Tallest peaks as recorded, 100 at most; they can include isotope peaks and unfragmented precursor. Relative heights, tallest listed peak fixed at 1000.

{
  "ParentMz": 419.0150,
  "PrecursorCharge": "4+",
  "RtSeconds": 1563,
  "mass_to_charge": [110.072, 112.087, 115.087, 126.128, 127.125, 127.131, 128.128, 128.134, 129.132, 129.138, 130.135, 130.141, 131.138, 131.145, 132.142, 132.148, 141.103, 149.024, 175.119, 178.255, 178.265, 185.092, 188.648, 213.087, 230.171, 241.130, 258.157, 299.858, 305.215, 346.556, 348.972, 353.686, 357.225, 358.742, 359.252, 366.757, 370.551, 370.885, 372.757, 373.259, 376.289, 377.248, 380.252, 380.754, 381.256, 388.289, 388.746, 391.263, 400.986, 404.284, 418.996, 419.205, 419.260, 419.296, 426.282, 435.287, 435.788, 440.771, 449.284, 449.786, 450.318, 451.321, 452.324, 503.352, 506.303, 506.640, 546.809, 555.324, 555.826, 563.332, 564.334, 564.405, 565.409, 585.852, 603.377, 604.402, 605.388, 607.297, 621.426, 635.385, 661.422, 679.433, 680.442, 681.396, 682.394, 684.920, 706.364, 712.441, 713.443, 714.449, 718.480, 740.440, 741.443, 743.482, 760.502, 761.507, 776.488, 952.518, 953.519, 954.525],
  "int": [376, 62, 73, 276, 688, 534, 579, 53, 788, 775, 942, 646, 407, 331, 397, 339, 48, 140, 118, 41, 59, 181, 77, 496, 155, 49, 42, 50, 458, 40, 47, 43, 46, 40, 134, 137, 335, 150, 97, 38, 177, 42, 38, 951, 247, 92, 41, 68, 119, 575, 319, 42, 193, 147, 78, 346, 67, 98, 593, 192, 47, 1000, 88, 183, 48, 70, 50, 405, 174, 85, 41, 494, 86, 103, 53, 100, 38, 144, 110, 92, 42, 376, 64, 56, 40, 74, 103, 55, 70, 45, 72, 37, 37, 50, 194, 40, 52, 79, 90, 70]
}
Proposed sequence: [TMTpro]-VVTRHPDLK[TMTpro] (99%)
PTMs: a TMTpro tag on the N-terminus and a TMTpro tag on K9
Calculated mass: 1672.0281 Da
Protein: Calpain small subunit 1 (Capns1, O88456)
Species: Mus musculus
Observed mass: 1672.031 Da
Stretches of unproven order: none
Fragment annotation: 110.072 [Imm-H], 112.087 [Imm-R-17], 126.128 [reporter ion], 127.125 [reporter ion], 127.131 [reporter ion], 128.128 [reporter ion], 128.134 [reporter ion], 129.132 [reporter ion], 129.138 [reporter ion], 130.135 [reporter ion], 130.141 [reporter ion], 131.138 [reporter ion], 131.145 [reporter ion], 132.142 [reporter ion], 132.148 [reporter ion], 185.092 [int PD-28], 213.087 [int PD], 258.157 [int TR], 299.858 [b5^3], 305.215 [whole tag], 357.225 [y6^3], 370.551 [b7^3], 370.885 [b7^3+i], 376.289 [a1], 380.754 [b4^2], 381.256 [b4^2+i], 388.746 [y4^2], 404.284 [b1], 440.771 [b5-17^2], 449.284 [b5^2], 449.786 [b5^2+i], 451.321 [y1], 452.324 [y1+i], 503.352 [b2], 546.809 [b7-17^2], 555.324 [b7^2], 555.826 [b7^2+i], 564.405 [y2], 565.409 [y2+i], 585.852 [y7^2], 604.402 [b3], 635.385 [y8^2], 661.422 [y3-18], 679.433 [y3], 680.442 [y3+i], 743.482 [b4-17], 760.502 [b4], 761.507 [b4+i], 776.488 [y4]

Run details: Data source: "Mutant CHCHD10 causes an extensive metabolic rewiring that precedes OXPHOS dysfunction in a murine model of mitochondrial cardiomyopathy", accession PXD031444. Source organism: Mus musculus. Sample conditions: material: heart. Peptides were produced with trypsin as the protease. Tandem mass spectra were obtained on Orbitrap Fusion Lumos by means of HCD fragmentation.